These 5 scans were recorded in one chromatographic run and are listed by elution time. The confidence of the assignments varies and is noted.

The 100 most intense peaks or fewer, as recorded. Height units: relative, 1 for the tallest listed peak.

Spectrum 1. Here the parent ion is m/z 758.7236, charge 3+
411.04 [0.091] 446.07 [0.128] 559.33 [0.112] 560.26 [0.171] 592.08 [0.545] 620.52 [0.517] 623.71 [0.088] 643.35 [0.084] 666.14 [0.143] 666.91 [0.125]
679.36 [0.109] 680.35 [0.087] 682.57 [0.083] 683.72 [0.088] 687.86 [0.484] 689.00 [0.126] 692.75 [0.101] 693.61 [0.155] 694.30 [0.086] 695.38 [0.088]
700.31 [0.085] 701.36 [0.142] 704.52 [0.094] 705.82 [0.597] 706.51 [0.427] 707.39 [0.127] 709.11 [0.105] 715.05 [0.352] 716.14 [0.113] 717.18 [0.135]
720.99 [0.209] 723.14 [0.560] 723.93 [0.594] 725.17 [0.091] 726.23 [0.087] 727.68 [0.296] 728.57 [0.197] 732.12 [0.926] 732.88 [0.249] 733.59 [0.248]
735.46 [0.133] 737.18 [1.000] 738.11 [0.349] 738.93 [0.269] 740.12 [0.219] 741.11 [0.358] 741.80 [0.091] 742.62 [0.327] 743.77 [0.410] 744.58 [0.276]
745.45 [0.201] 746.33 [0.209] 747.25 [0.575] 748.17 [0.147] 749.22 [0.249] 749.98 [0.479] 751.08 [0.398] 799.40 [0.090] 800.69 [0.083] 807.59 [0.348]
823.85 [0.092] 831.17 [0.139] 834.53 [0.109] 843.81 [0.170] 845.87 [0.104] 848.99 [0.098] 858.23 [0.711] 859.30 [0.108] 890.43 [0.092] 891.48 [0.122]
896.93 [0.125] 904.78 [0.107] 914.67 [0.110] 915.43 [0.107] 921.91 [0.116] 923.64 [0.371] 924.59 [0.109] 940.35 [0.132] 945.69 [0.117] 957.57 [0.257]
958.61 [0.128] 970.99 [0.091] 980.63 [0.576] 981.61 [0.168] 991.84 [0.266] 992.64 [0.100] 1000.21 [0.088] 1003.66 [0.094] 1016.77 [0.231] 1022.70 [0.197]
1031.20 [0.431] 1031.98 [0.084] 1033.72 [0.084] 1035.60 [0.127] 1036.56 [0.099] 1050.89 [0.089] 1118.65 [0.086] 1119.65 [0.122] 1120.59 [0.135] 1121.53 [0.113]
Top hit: (carb)-AVTNMTLNFGPQHPAAHGVLR (75%); or anything else (25%)
Interpreted peaks: 957.57 [y9]; 592.08 [y11^2]; 620.52 [y12^2]; 807.59 [y15^2]; 858.23 [y16^2]; 923.64 [y17^2]; 980.63 [y18^2]; 1031.20 [y19^2]; 687.86 [y19^3]; 560.26 [b5]; 1035.60 [b9]; 958.61 [y9 iso1]; 1036.56 [b9 iso1]

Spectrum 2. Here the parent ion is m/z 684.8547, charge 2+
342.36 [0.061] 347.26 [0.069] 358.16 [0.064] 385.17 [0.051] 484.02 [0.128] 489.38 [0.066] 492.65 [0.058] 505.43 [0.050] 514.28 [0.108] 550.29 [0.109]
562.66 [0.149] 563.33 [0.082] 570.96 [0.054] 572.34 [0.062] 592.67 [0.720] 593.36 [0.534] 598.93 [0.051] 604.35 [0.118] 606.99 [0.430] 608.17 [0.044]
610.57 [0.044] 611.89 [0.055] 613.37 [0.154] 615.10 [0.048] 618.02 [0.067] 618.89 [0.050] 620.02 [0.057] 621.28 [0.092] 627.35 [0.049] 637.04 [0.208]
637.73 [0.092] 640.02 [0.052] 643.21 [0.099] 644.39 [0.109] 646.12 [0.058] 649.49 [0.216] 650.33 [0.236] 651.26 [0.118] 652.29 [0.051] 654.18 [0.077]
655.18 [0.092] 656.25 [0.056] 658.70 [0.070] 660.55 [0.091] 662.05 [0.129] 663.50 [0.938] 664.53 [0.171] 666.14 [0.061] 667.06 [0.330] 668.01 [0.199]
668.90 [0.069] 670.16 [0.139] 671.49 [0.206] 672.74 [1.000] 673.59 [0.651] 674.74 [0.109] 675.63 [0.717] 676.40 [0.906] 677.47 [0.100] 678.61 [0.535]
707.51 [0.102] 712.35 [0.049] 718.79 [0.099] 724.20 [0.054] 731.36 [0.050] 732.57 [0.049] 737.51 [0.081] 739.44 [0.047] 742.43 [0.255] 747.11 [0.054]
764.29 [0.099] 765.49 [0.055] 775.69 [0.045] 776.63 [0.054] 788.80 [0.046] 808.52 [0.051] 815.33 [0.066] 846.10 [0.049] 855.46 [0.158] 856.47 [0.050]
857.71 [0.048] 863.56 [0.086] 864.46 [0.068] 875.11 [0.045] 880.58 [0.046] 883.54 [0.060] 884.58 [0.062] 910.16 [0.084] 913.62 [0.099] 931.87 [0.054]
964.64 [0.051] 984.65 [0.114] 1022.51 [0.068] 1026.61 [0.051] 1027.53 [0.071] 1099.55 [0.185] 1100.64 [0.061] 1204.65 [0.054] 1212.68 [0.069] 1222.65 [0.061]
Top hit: (carb)-ILDEIEEHSIK (80%); or anything else (20%)
Interpreted peaks: 347.26 [y3]; 613.37 [y5]; 742.43 [y6]; 855.46 [y7]; 984.65 [y8]; 1099.55 [y9]; 550.29 [y9^2]; 1212.68 [y10]; 606.99 [y10^2]; 385.17 [b3]; 514.28 [b4]; 627.35 [b5]; 1022.51 [b8]; 1222.65 [b10]; 1204.65 [b10-H2O]; 675.63 [p-H2O^2]; 856.47 [y7 iso1]; 1100.64 [y9 iso1]

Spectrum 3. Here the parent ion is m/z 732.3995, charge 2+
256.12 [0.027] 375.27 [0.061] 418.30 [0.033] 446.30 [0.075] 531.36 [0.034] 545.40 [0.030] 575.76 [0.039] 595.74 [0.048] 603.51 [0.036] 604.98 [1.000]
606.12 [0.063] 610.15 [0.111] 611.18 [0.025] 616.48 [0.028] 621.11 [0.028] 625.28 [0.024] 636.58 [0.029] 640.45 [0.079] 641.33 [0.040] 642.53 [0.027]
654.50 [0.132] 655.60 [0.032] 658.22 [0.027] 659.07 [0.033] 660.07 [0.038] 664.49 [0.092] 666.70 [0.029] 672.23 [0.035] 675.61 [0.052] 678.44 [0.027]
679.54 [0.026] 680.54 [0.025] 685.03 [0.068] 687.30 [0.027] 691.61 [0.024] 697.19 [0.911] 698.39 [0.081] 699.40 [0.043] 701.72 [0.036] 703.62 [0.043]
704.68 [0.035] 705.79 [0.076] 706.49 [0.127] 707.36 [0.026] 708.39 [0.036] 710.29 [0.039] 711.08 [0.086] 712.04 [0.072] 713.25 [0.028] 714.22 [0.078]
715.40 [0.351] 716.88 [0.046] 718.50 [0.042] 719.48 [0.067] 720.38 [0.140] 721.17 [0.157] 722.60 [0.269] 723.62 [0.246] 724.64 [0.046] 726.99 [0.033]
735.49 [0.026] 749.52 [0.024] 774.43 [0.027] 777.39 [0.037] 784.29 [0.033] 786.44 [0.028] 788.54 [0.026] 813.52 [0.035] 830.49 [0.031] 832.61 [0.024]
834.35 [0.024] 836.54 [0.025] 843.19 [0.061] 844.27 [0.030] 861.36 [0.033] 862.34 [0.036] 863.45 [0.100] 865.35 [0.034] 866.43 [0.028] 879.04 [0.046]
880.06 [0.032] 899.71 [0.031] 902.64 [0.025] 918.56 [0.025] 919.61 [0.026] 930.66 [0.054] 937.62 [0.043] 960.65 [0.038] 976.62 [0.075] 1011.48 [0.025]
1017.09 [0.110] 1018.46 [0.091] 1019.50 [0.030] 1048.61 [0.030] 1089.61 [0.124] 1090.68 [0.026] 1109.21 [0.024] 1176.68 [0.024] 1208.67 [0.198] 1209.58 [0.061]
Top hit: (carb)-LVPSSYSAAVASLR (90%)
PTMs: carbamylation on the N-terminus | Organism: Mus musculus
Interpreted peaks: 375.27 [y3]; 446.30 [y4]; 545.40 [y5]; 616.48 [y6]; 774.43 [y8]; 937.62 [y9]; 1208.67 [y12]; 604.98 [y12^2]; 654.50 [y13^2]; 256.12 [b2]; 777.39 [b7]; 1018.46 [b10]; 1089.61 [b11]; 1176.68 [b12]; 830.49 [b8-H2O]; 1019.50 [b10 iso1]; 1090.68 [b11 iso1]; 1209.58 [y12 iso1]

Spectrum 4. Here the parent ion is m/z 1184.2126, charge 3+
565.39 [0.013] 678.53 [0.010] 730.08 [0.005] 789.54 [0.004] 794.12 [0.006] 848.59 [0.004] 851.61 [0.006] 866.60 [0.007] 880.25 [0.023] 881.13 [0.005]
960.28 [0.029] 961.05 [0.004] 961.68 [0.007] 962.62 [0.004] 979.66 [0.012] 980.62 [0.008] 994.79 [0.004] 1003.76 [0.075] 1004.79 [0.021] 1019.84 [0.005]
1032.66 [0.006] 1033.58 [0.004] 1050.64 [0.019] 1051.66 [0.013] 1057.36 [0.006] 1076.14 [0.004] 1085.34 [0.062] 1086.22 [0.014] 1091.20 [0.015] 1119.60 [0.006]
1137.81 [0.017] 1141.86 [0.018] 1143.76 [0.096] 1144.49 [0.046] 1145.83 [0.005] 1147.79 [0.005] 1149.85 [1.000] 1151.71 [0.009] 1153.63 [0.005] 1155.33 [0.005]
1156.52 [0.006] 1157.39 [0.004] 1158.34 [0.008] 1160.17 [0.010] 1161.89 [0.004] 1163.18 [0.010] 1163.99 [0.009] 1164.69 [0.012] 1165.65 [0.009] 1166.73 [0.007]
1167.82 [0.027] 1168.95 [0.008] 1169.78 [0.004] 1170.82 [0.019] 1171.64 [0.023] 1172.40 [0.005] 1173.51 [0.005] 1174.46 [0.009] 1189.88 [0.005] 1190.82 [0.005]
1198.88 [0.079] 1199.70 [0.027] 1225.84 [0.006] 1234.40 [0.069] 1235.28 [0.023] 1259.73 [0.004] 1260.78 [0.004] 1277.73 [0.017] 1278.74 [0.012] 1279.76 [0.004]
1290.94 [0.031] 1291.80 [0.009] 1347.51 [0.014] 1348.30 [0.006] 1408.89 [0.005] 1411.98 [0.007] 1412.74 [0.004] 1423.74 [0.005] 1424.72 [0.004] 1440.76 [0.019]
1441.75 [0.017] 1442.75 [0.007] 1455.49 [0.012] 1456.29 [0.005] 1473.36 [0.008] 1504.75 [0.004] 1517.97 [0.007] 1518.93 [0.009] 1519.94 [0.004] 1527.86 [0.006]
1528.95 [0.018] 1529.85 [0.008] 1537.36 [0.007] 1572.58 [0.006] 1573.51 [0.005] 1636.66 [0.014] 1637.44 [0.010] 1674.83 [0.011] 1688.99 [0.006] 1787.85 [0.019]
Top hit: EFIFSELLANLYSC(cam)GDQNTLM(cam)EESAEQAQR (15%); or EFIFSELLANLYSC(cam)GDQNTLMEE(cam)SAEQAQR (5%); or EFIFSELLANLYSC(cam)GDQNTLMEESAE(cam)QAQR (5%); or EFIFSELLANLYSC(cam)GDQNTLME(cam)ESAEQAQR (5%); or anything else (70%)
Interpreted peaks for the first candidate: 1149.85 [b20-H2O^2]

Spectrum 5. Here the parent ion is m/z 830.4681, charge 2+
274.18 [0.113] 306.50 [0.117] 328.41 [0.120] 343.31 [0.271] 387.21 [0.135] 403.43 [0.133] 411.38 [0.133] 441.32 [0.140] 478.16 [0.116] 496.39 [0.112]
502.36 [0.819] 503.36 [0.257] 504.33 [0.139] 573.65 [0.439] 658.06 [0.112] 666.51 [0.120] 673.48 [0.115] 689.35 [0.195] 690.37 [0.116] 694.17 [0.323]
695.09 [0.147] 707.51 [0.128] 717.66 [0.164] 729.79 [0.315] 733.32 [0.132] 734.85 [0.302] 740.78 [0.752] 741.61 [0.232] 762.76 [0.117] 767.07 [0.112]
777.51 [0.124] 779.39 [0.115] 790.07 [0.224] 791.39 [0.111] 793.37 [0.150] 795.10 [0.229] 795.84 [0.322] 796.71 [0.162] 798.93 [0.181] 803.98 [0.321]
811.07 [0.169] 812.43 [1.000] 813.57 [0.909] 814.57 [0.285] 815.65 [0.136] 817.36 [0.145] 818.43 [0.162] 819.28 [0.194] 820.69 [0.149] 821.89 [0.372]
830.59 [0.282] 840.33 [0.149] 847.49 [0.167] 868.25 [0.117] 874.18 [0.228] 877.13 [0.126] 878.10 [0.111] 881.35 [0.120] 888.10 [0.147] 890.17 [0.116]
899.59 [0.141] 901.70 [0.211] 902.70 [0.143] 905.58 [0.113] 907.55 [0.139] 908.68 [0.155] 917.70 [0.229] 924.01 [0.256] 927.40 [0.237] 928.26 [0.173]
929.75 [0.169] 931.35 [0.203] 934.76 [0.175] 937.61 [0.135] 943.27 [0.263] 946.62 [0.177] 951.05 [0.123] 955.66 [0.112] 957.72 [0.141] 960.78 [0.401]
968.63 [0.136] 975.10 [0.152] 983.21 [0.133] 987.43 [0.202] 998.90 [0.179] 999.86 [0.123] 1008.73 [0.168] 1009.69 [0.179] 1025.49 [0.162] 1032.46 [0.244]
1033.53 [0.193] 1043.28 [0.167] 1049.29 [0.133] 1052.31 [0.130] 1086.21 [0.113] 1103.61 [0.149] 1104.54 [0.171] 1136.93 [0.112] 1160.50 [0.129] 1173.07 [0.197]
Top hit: (carb)-FLALLVNLAC(cam)VEVR (40%); or anything else (60%)
Interpreted peaks: 274.18 [y2]; 403.43 [y3]; 502.36 [y4]; 733.32 [y6]; 960.78 [y8]; 821.89 [p-H2O^2]; 503.36 [y4 iso1]

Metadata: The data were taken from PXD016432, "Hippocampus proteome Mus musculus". Source species: Mus musculus. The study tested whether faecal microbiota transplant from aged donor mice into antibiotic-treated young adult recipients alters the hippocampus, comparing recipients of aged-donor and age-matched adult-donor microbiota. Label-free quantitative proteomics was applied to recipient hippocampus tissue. The peptides result from digestion with trypsin. Precursors were fragmented using CID; instrument: Orbitrap Fusion ETD. Expect fragment mass errors of up to 0.5 m/z.